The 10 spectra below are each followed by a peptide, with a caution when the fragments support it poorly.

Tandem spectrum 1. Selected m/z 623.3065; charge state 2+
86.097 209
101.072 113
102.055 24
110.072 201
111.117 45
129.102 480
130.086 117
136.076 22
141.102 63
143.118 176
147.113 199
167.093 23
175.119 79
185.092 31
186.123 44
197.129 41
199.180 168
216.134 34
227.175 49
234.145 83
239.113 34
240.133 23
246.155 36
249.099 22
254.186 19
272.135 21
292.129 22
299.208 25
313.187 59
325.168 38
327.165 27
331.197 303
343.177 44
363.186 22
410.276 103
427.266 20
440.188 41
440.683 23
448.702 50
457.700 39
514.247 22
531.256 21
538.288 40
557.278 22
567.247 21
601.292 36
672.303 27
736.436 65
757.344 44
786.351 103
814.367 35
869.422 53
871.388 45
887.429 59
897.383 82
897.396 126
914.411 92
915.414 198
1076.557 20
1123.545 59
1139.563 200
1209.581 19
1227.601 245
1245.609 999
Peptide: RDEQVQ[+0.9840]GTPSK
Probability correct: 65%
Close rivals: RDEQ[+0.9840]VQGTPSK (confidence 30%)
Peak labels for the leading candidate:
86.097 209 n/a
101.072 113 immonium Q
102.055 24 immonium E
110.072 201 n/a
111.117 45 n/a
129.102 480 y1-H2O
130.086 117 y1-NH3
136.076 22 n/a
141.102 63 n/a
143.118 176 n/a
147.113 199 y1
167.093 23 n/a
175.119 79 n/a
185.092 31 n/a
186.123 44 n/a
197.129 41 n/a
199.180 168 n/a
216.134 34 y2-H2O
227.175 49 n/a
234.145 83 y2
239.113 34 n/a
240.133 23 n/a
246.155 36 n/a
249.099 22 n/a
254.186 19 n/a
272.135 21 b2
292.129 22 n/a
299.208 25 n/a
313.187 59 y3-H2O
325.168 38 n/a
327.165 27 n/a
331.197 303 y3
343.177 44 n/a
363.186 22 n/a
410.276 103 n/a
427.266 20 n/a
440.188 41 n/a
440.683 23 n/a
448.702 50 n/a
457.700 39 n/a
514.247 22 n/a
531.256 21 n/a
538.288 40 n/a
557.278 22 n/a
567.247 21 n/a
601.292 36 n/a
672.303 27 n/a
736.436 65 n/a
757.344 44 b6
786.351 103 n/a
814.367 35 b7
869.422 53 n/a
871.388 45 n/a
887.429 59 n/a
897.383 82 n/a
897.396 126 b8-H2O
914.411 92 n/a
915.414 198 b8
1076.557 20 n/a
1123.545 59 n/a
1139.563 200 n/a
1209.581 19 n/a
1227.601 245 n/a
1245.609 999 p

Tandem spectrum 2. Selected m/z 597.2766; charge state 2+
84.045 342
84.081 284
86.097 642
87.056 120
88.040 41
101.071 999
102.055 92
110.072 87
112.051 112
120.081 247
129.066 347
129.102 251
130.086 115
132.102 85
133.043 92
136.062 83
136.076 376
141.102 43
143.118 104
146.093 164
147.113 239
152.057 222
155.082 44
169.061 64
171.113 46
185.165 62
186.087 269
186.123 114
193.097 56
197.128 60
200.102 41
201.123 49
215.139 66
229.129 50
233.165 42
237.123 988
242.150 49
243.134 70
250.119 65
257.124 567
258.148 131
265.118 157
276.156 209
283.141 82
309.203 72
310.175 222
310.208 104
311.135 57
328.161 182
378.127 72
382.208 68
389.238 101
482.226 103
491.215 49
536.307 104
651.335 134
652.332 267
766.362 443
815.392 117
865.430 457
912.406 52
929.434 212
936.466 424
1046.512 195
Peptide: TYNYGIGDYK
Probability correct: 99%
Calculated mass: 1192.5401 Da; Order taken from the database: T1-Y2, G5-I6, G7-D8
Peak labels:
84.045 342 n/a
84.081 284 immonium K-NH3
86.097 642 immonium L/I
87.056 120 immonium N
88.040 41 immonium D
101.071 999 n/a
102.055 92 n/a
110.072 87 n/a
112.051 112 n/a
120.081 247 n/a
129.066 347 n/a
129.102 251 y1-H2O
130.086 115 y1-NH3
132.102 85 n/a
133.043 92 n/a
136.062 83 n/a
136.076 376 immonium Y
141.102 43 n/a
143.118 104 n/a
146.093 164 n/a
147.113 239 y1
152.057 222 n/a
155.082 44 n/a
169.061 64 n/a
171.113 46 n/a
185.165 62 n/a
186.087 269 n/a
186.123 114 n/a
193.097 56 n/a
197.128 60 n/a
200.102 41 n/a
201.123 49 n/a
215.139 66 n/a
229.129 50 n/a
233.165 42 n/a
237.123 988 a2
242.150 49 n/a
243.134 70 n/a
250.119 65 n/a
257.124 567 n/a
258.148 131 n/a
265.118 157 b2
276.156 209 n/a
283.141 82 n/a
309.203 72 n/a
310.175 222 y2
310.208 104 n/a
311.135 57 n/a
328.161 182 n/a
378.127 72 n/a
382.208 68 n/a
389.238 101 n/a
482.226 103 y4
491.215 49 n/a
536.307 104 n/a
651.335 134 n/a
652.332 267 y6
766.362 443 n/a
815.392 117 y7
865.430 457 n/a
912.406 52 y8-NH3
929.434 212 y8
936.466 424 n/a
1046.512 195 n/a

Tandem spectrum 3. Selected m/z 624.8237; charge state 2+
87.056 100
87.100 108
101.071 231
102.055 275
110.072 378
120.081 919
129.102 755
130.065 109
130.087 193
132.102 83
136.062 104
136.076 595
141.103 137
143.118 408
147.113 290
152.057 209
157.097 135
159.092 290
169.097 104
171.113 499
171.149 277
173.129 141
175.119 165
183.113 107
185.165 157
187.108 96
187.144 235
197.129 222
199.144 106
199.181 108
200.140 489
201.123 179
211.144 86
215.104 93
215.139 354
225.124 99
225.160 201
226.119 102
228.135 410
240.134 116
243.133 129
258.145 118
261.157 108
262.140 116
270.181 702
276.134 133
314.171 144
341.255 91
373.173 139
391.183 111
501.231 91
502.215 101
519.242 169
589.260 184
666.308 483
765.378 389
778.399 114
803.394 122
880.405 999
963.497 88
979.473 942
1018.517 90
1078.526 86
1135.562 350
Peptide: LGVVDVFQEDK
Probability correct: 90%
Calculated mass: 1247.6398 Da; Order taken from the database: none
Peak labels:
87.056 100 n/a
87.100 108 n/a
101.071 231 immonium Q
102.055 275 immonium E
110.072 378 n/a
120.081 919 immonium F
129.102 755 y1-H2O
130.065 109 n/a
130.087 193 y1-NH3
132.102 83 n/a
136.062 104 n/a
136.076 595 n/a
141.103 137 n/a
143.118 408 a2
147.113 290 y1
152.057 209 n/a
157.097 135 int(GV)
159.092 290 n/a
169.097 104 n/a
171.113 499 b2
171.149 277 int(VV-CO)
173.129 141 n/a
175.119 165 n/a
183.113 107 n/a
185.165 157 n/a
187.108 96 int(VD-CO)
187.144 235 n/a
197.129 222 n/a
199.144 106 int(VV)
199.181 108 n/a
200.140 489 n/a
201.123 179 n/a
211.144 86 n/a
215.104 93 int(VD)
215.139 354 n/a
225.124 99 n/a
225.160 201 n/a
226.119 102 n/a
228.135 410 n/a
240.134 116 n/a
243.133 129 n/a
258.145 118 n/a
261.157 108 n/a
262.140 116 y2
270.181 702 b3
276.134 133 int(FQ)
314.171 144 int(VVD)
341.255 91 n/a
373.173 139 y3-H2O
391.183 111 y3
501.231 91 y4-H2O
502.215 101 y4-NH3
519.242 169 y4
589.260 184 n/a
666.308 483 y5
765.378 389 y6
778.399 114 n/a
803.394 122 n/a
880.405 999 y7
963.497 88 n/a
979.473 942 y8
1018.517 90 n/a
1078.526 86 n/a
1135.562 350 y10

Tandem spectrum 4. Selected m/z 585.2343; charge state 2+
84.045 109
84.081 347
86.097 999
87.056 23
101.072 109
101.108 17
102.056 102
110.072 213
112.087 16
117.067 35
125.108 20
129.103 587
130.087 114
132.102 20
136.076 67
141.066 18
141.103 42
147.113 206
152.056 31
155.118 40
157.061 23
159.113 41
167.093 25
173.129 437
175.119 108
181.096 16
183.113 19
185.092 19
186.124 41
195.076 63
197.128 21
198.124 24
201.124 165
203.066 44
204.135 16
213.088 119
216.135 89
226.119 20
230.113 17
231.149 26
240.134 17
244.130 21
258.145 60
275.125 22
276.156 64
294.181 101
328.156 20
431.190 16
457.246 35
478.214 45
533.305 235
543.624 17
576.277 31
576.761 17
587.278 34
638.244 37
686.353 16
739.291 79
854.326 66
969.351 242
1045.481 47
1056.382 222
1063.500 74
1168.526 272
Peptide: LSDDTC[+57.0215]SDEK
Probability correct: 99%
Calculated mass: 1168.4554 Da; Order taken from the database: S7-D8
Peak labels:
84.045 109 immonium E-H2O
84.081 347 immonium K-NH3
86.097 999 immonium L/I
87.056 23 n/a
101.072 109 n/a
101.108 17 immonium K
102.056 102 immonium E
110.072 213 n/a
112.087 16 n/a
117.067 35 n/a
125.108 20 n/a
129.103 587 y1-H2O
130.087 114 y1-NH3
132.102 20 n/a
136.076 67 n/a
141.066 18 n/a
141.103 42 n/a
147.113 206 y1
152.056 31 n/a
155.118 40 n/a
157.061 23 n/a
159.113 41 n/a
167.093 25 n/a
173.129 437 a2
175.119 108 n/a
181.096 16 n/a
183.113 19 b2-H2O
185.092 19 n/a
186.124 41 n/a
195.076 63 n/a
197.128 21 n/a
198.124 24 n/a
201.124 165 b2
203.066 44 int(SD)
204.135 16 n/a
213.088 119 n/a
216.135 89 n/a
226.119 20 n/a
230.113 17 n/a
231.149 26 n/a
240.134 17 n/a
244.130 21 n/a
258.145 60 y2-H2O
275.125 22 n/a
276.156 64 y2
294.181 101 n/a
328.156 20 n/a
431.190 16 n/a
457.246 35 n/a
478.214 45 y4
533.305 235 n/a
543.624 17 n/a
576.277 31 n/a
576.761 17 n/a
587.278 34 n/a
638.244 37 y5
686.353 16 n/a
739.291 79 y6
854.326 66 y7
969.351 242 y8
1045.481 47 n/a
1056.382 222 y9
1063.500 74 n/a
1168.526 272 n/a

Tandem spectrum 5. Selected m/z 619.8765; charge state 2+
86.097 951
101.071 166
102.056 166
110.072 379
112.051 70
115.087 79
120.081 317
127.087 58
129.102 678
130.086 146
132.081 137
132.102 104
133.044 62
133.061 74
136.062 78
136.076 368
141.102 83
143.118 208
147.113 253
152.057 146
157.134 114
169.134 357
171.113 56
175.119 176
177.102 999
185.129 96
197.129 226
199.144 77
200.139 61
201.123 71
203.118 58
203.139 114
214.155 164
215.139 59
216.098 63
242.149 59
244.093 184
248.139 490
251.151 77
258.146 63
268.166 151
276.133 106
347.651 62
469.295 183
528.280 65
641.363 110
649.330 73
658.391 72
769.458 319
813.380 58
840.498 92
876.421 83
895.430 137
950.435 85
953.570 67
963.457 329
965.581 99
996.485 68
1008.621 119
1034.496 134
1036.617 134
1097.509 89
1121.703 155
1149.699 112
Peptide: LREELKPVALA
Probability correct: 80%
Close rivals: anything else (confidence 20%)
Peak labels:
86.097 951 immonium L/I
101.071 166 n/a
102.056 166 immonium E
110.072 379 n/a
112.051 70 n/a
115.087 79 n/a
120.081 317 n/a
127.087 58 n/a
129.102 678 n/a
130.086 146 n/a
132.081 137 n/a
132.102 104 n/a
133.044 62 n/a
133.061 74 n/a
136.062 78 n/a
136.076 368 n/a
141.102 83 n/a
143.118 208 n/a
147.113 253 n/a
152.057 146 n/a
157.134 114 n/a
169.134 357 n/a
171.113 56 n/a
175.119 176 n/a
177.102 999 n/a
185.129 96 y2-H2O
197.129 226 n/a
199.144 77 n/a
200.139 61 n/a
201.123 71 n/a
203.118 58 n/a
203.139 114 y2
214.155 164 n/a
215.139 59 n/a
216.098 63 n/a
242.149 59 n/a
244.093 184 n/a
248.139 490 n/a
251.151 77 n/a
258.146 63 n/a
268.166 151 n/a
276.133 106 n/a
347.651 62 n/a
469.295 183 n/a
528.280 65 b4
641.363 110 b5
649.330 73 n/a
658.391 72 n/a
769.458 319 b6
813.380 58 n/a
840.498 92 n/a
876.421 83 n/a
895.430 137 n/a
950.435 85 n/a
953.570 67 n/a
963.457 329 n/a
965.581 99 b8
996.485 68 n/a
1008.621 119 a9
1034.496 134 n/a
1036.617 134 b9
1097.509 89 n/a
1121.703 155 a10
1149.699 112 b10

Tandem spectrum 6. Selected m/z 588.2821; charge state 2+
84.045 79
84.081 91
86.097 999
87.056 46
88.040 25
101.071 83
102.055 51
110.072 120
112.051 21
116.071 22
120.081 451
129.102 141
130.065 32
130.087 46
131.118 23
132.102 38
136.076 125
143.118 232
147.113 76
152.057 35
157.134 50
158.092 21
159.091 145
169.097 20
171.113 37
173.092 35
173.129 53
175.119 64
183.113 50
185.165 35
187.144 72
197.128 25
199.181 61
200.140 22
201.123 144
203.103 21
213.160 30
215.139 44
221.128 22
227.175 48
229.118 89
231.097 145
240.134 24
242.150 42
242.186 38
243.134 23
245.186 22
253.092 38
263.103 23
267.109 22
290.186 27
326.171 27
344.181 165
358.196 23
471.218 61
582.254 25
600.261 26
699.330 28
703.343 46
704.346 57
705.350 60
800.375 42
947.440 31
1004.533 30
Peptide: LDFTVEHDSL
Probability correct: 85%
Close rivals: anything else (confidence 15%)
Calculated mass: 1174.5506 Da; Order taken from the database: L1-D2, H7-S9
Peak labels:
84.045 79 immonium E-H2O
84.081 91 n/a
86.097 999 immonium L/I
87.056 46 n/a
88.040 25 immonium D
101.071 83 n/a
102.055 51 immonium E
110.072 120 immonium H
112.051 21 n/a
116.071 22 n/a
120.081 451 immonium F
129.102 141 n/a
130.065 32 n/a
130.087 46 n/a
131.118 23 n/a
132.102 38 y1
136.076 125 n/a
143.118 232 n/a
147.113 76 n/a
152.057 35 n/a
157.134 50 n/a
158.092 21 n/a
159.091 145 n/a
169.097 20 n/a
171.113 37 n/a
173.092 35 n/a
173.129 53 n/a
175.119 64 n/a
183.113 50 n/a
185.165 35 n/a
187.144 72 n/a
197.128 25 n/a
199.181 61 n/a
200.140 22 n/a
201.123 144 a2
203.103 21 n/a
213.160 30 n/a
215.139 44 n/a
221.128 22 n/a
227.175 48 n/a
229.118 89 b2
231.097 145 n/a
240.134 24 n/a
242.150 42 n/a
242.186 38 n/a
243.134 23 n/a
245.186 22 n/a
253.092 38 int(HD)
263.103 23 int(DF)
267.109 22 int(EH)
290.186 27 n/a
326.171 27 n/a
344.181 165 n/a
358.196 23 n/a
471.218 61 y4
582.254 25 y5-H2O
600.261 26 y5
699.330 28 y6
703.343 46 n/a
704.346 57 n/a
705.350 60 b6
800.375 42 y7
947.440 31 y8
1004.533 30 n/a

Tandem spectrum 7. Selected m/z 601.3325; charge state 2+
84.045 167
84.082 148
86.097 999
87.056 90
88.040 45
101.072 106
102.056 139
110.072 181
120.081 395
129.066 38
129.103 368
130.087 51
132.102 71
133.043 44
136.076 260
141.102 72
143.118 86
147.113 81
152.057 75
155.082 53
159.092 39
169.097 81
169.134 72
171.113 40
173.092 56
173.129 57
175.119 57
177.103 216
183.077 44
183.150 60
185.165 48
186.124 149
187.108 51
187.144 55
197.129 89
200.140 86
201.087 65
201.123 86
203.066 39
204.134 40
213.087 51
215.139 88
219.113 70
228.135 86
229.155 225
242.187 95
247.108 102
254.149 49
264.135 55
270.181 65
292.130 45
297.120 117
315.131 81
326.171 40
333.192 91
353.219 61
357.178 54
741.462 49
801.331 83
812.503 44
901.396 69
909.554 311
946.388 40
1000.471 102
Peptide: no reliable match

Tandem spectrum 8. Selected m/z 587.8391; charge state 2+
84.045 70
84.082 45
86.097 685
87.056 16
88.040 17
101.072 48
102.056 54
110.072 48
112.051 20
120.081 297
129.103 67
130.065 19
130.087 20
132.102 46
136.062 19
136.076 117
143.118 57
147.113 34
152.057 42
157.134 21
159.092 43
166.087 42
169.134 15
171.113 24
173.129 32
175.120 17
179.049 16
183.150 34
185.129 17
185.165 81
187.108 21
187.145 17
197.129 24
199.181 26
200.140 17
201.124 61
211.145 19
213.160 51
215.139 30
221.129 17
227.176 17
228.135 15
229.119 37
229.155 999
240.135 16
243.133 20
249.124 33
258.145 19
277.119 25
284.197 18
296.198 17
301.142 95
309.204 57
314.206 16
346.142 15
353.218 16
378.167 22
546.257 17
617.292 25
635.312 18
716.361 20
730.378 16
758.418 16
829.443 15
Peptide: LVTFESVAVPL
Probability correct: 25%
Close rivals: anything else (confidence 75%)
Peak labels:
84.045 70 immonium E-H2O
84.082 45 n/a
86.097 685 immonium L/I
87.056 16 n/a
88.040 17 n/a
101.072 48 n/a
102.056 54 immonium E
110.072 48 n/a
112.051 20 n/a
120.081 297 immonium F
129.103 67 n/a
130.065 19 n/a
130.087 20 n/a
132.102 46 y1
136.062 19 n/a
136.076 117 n/a
143.118 57 int(VA-CO)
147.113 34 n/a
152.057 42 n/a
157.134 21 n/a
159.092 43 n/a
166.087 42 n/a
169.134 15 int(VP-CO)
171.113 24 int(VA)
173.129 32 int(VT-CO)
175.120 17 n/a
179.049 16 n/a
183.150 34 n/a
185.129 17 n/a
185.165 81 a2
187.108 21 int(SV)
187.145 17 n/a
197.129 24 int(VP)
199.181 26 n/a
200.140 17 n/a
201.124 61 int(VT)
211.145 19 y2-H2O
213.160 51 b2
215.139 30 n/a
221.129 17 int(TF-CO)
227.176 17 n/a
228.135 15 n/a
229.119 37 n/a
229.155 999 y2
240.135 16 int(SVA-H2O)
243.133 20 n/a
249.124 33 int(TF)
258.145 19 int(SVA)
277.119 25 int(FE)
284.197 18 n/a
296.198 17 b3-H2O
301.142 95 n/a
309.204 57 n/a
314.206 16 b3
346.142 15 n/a
353.218 16 n/a
378.167 22 int(TFE)
546.257 17 n/a
617.292 25 n/a
635.312 18 n/a
716.361 20 n/a
730.378 16 n/a
758.418 16 b7-H2O
829.443 15 b8-H2O

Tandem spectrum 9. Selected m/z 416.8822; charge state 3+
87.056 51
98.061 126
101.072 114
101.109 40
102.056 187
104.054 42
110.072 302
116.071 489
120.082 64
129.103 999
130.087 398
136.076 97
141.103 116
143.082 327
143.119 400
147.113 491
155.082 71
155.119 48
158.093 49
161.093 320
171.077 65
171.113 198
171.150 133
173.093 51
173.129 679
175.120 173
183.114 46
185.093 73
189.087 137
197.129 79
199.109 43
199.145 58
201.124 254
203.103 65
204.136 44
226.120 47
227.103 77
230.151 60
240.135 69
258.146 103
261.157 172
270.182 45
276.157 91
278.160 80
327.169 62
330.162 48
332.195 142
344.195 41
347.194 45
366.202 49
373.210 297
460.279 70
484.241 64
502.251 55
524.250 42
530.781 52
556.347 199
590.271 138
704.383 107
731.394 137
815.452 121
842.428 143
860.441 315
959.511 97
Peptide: STTVETKEPEK
Probability correct: 99%
Calculated mass: 1247.6245 Da; Order taken from the database: S1-T2, T6-K7
Peak labels:
87.056 51 n/a
98.061 126 n/a
101.072 114 n/a
101.109 40 immonium K
102.056 187 immonium E
104.054 42 n/a
110.072 302 n/a
116.071 489 n/a
120.082 64 n/a
129.103 999 y1-H2O
130.087 398 y1-NH3
136.076 97 n/a
141.103 116 n/a
143.082 327 n/a
143.119 400 n/a
147.113 491 y1
155.082 71 n/a
155.119 48 n/a
158.093 49 n/a
161.093 320 a2
171.077 65 b2-H2O
171.113 198 n/a
171.150 133 n/a
173.093 51 n/a
173.129 679 n/a
175.120 173 n/a
183.114 46 n/a
185.093 73 n/a
189.087 137 b2
197.129 79 n/a
199.109 43 n/a
199.145 58 n/a
201.124 254 n/a
203.103 65 n/a
204.136 44 n/a
226.120 47 n/a
227.103 77 n/a
230.151 60 n/a
240.135 69 n/a
258.146 103 y2-H2O
261.157 172 n/a
270.182 45 n/a
276.157 91 y2
278.160 80 n/a
327.169 62 n/a
330.162 48 n/a
332.195 142 n/a
344.195 41 n/a
347.194 45 n/a
366.202 49 y6^2
373.210 297 y3
460.279 70 n/a
484.241 64 y4-H2O
502.251 55 y4
524.250 42 n/a
530.781 52 y9^2
556.347 199 n/a
590.271 138 n/a
704.383 107 n/a
731.394 137 y6
815.452 121 n/a
842.428 143 y7-H2O
860.441 315 y7
959.511 97 y8

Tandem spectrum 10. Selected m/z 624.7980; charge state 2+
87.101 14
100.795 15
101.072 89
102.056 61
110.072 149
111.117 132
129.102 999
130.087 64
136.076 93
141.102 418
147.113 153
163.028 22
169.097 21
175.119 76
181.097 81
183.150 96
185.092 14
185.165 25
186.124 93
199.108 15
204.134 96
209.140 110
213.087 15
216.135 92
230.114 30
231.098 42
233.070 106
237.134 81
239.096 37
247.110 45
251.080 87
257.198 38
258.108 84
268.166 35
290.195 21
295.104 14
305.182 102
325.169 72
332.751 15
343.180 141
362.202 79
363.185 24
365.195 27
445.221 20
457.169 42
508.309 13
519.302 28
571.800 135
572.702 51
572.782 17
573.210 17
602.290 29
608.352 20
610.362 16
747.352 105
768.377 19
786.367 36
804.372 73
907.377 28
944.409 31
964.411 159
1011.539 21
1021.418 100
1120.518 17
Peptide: KVGC[+57.0215]PTED[+57.0215]TGK
Probability correct: 35%
Close rivals: [+57.0215]-KVGC[+57.0215]PTEDTGK (confidence 20%); KVGC[+57.0215]PTE[+57.0215]DTGK (confidence 15%); anything else (confidence 30%)
Peak labels for the leading candidate:
87.101 14 n/a
100.795 15 n/a
101.072 89 n/a
102.056 61 immonium E
110.072 149 n/a
111.117 132 n/a
129.102 999 y1-H2O
130.087 64 y1-NH3
136.076 93 n/a
141.102 418 n/a
147.113 153 y1
163.028 22 n/a
169.097 21 n/a
175.119 76 n/a
181.097 81 n/a
183.150 96 n/a
185.092 14 n/a
185.165 25 n/a
186.124 93 y2-H2O
199.108 15 n/a
204.134 96 y2
209.140 110 n/a
213.087 15 n/a
216.135 92 n/a
230.114 30 n/a
231.098 42 n/a
233.070 106 n/a
237.134 81 n/a
239.096 37 n/a
247.110 45 n/a
251.080 87 n/a
257.198 38 a3
258.108 84 n/a
268.166 35 b3-NH3
290.195 21 n/a
295.104 14 n/a
305.182 102 y3
325.169 72 n/a
332.751 15 n/a
343.180 141 n/a
362.202 79 n/a
363.185 24 n/a
365.195 27 n/a
445.221 20 b4
457.169 42 n/a
508.309 13 n/a
519.302 28 n/a
571.800 135 n/a
572.702 51 n/a
572.782 17 n/a
573.210 17 n/a
602.290 29 n/a
608.352 20 n/a
610.362 16 n/a
747.352 105 n/a
768.377 19 n/a
786.367 36 y7-H2O
804.372 73 y7
907.377 28 n/a
944.409 31 b8
964.411 159 y8
1011.539 21 n/a
1021.418 100 y9
1120.518 17 n/a

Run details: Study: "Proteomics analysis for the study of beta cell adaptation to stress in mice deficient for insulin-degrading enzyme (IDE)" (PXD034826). Organism of origin: Mus musculus. Peptides were produced with trypsin as the protease. Measured on timsTOF. Fragment peaks have been charge-reduced to 1+ wherever their charge could be determined.